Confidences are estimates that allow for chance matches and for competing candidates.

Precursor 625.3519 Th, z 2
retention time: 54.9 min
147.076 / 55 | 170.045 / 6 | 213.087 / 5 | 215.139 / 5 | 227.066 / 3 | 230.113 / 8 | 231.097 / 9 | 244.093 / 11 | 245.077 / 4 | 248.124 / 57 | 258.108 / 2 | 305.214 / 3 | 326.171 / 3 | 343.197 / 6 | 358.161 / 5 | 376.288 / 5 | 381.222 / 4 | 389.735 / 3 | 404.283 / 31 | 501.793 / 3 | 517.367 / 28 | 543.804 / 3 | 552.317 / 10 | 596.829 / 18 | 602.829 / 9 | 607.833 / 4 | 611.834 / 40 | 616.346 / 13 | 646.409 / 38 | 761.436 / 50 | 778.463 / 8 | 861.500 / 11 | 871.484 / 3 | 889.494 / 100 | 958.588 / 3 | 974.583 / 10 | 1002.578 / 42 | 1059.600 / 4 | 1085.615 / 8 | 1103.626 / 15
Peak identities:
147.08  y1
248.12  y2
404.28  b1
517.37  b2
646.41  b3
761.44  b4
889.49  b5
1002.58  b6
1103.63  b7
230.11  y2-H2O
231.10  y2-NH3
343.20  y3-H2O
871.48  b5-H2O
1085.62  b7-H2O
376.29  a1
861.50  a5
974.58  a6
616.35  parent-H2O(2+)
215.14  internal-LT
227.07  internal-ED-H2O
244.09  internal-DQ
245.08  internal-ED
358.16  internal-LED
305.21  whole tag
Potential peptides:
#1 [TMTpro]-VLEDQLTQ: 99%
PTMs: a TMTpro tag on the N-terminus
Theoretical neutral mass: 1248.6886 Da
Backbone bonds with an ion: 7 of 7
Organism: Mus musculus
Precursor neutral mass: 1248.689 Da

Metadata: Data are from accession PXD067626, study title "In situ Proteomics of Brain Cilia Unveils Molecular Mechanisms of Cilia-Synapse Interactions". Source species: Mus musculus. The sample: extract: streptavidin-enriched biotinylated proteins; fraction: fraction 2. Enzyme: trypsin. Peptide fragmentation: HCD.